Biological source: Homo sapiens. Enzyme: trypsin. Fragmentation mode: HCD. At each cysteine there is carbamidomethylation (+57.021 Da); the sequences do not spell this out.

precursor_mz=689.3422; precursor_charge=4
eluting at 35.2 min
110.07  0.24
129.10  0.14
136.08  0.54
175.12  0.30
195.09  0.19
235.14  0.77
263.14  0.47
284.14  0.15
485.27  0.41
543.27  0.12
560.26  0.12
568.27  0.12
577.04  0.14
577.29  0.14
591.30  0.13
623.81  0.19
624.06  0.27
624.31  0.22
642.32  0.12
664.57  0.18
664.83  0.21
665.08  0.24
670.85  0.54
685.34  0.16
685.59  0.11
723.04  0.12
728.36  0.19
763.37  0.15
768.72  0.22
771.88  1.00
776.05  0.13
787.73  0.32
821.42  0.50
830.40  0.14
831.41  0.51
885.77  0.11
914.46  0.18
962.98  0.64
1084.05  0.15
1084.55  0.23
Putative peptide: VYMGHGGKPWVSDFSHPHYLAGRR - 99%
Precursor mass error: -0.0 ppm
Cleavages seen: 13 of 23
Protein: Cytosolic non-specific dipeptidase (CNDP2, Q96KP4)
Species: Homo sapiens
Measured neutral mass: 2753.340 Da
Residues the ladder does not order: G6-K8, F14-H16, P17-R23
Identified fragments: y13++ = 771.88, a2 = 235.14, y16++ = 962.98, y11++ = 670.85, imm(Y) = 136.08, y22+++ = 831.41, y14++ = 821.42, b2 = 263.14, y8++ = 485.27, y21+++ = 787.73, y1 = 175.12, y22++++ 13C = 624.06, y23++++ 13C2 = 665.08, imm(H) = 110.07, y19++ 13C = 1084.55, y20+++ = 768.72, y22++++ 13C2 = 624.31, y23++++ 13C = 664.83, y12++ = 728.36, y22++++ = 623.81, internal-GH = 195.09, y23++++ = 664.57, y15++ = 914.46, y19++ = 1084.05, internal-PW = 284.14, y13-NH3++ = 763.37, b8 = 830.40, y19+++ = 723.04, y16+++ = 642.32, y23+++ = 885.77